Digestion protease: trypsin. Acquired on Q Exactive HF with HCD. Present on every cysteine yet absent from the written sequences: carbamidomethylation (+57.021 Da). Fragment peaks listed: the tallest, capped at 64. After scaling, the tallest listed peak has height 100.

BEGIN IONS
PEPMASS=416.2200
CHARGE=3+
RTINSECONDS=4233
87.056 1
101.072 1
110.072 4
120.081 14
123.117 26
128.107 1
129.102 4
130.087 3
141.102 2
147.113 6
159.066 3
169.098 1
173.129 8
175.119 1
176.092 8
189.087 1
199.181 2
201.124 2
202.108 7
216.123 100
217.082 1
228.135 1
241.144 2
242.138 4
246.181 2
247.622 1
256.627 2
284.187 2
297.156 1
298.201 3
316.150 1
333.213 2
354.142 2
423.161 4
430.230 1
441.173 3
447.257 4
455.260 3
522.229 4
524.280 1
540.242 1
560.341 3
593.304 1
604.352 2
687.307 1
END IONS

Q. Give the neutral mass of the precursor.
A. Evaluating 3 × (m/z − 1.00728) gives 1245.638 Da.

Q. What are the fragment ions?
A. imm. F at 120.081, y1 at 147.113, y1-H2O at 129.102, b5-H2O at 522.229, y4 at 447.257, imm. H at 110.072, b4-H2O at 423.161, y1-NH3 at 130.087, b4 at 441.173, y5 at 560.341, y3 at 333.213, b3 at 354.142, y2 at 246.181, y4-NH3 at 430.230, b5 at 540.242, imm. N at 87.056, b2 at 217.082, a2 at 189.087, b6 at 687.307

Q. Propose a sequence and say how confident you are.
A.
  DTHSVFLNSVK (secure)